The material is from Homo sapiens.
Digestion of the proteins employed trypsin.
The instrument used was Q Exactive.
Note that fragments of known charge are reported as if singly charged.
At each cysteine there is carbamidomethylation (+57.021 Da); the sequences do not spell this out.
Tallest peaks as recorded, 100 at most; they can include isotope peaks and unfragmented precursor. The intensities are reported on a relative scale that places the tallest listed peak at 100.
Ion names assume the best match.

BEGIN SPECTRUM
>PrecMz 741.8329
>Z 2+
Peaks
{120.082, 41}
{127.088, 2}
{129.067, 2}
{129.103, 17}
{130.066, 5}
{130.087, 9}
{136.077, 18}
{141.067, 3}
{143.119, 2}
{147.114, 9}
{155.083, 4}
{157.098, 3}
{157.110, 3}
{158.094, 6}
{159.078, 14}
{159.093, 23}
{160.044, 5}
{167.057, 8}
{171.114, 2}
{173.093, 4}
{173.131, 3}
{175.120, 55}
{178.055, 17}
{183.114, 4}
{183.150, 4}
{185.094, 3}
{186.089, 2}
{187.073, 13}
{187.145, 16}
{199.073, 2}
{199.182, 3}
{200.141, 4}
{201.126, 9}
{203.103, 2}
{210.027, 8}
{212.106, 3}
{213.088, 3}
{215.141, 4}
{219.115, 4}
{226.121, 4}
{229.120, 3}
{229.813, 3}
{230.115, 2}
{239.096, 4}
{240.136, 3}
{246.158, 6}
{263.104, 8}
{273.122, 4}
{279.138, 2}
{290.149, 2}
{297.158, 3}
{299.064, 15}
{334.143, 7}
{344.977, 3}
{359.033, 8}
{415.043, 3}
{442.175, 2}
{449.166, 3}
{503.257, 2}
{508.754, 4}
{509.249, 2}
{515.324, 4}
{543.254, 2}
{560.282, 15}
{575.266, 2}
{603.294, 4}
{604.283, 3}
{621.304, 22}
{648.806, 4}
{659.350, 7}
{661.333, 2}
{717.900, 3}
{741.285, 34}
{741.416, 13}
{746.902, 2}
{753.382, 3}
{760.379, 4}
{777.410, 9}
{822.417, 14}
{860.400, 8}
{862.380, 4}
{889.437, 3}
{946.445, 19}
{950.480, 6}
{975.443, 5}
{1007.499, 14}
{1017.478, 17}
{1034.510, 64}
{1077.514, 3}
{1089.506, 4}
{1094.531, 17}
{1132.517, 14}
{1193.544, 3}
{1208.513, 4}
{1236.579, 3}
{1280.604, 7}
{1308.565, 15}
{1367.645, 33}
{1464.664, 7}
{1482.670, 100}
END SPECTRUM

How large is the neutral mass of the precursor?
1481.651 Da, where the mass equals 2 times (m/z − 1.00728).

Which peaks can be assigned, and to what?
120.082  imm(F)
129.067  int. AG
157.098  int. PS-CO
157.110  y1-H2O
158.094  y1-NH3
159.078  a2
175.120  y1
185.094  int. PS
187.073  b2
219.115  int. AF
263.104  int. FD
273.122  y2-NH3
290.149  y2
334.143  b3
449.166  b4
508.754  y9-H2O^2+
509.249  y9-NH3^2+
575.266  y10^2+
603.294  y5-H2O
604.283  y5-NH3
621.304  y5
648.806  y11^2+
760.379  y6-NH3
777.410  y6
862.380  b8
889.437  y7-NH3
946.445  y8-NH3
1017.478  y9-NH3
1034.510  y9
1132.517  y10-NH3
1193.544  b11
1308.565  b12
1367.645  y12
1482.670  p

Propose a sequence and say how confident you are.
DAFDAGERPSFDR - 99%

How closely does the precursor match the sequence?
Theoretical m/z 741.8340; mass error -1.5 ppm.

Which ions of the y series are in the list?
y1, y2, y5, y6, y9, y10, y11 and y12.

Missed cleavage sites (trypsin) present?
No, none.

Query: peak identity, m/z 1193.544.
Peak m/z 1193.544 -> b11: the first 11 residues (DAFDAGERPSF), charge 1+.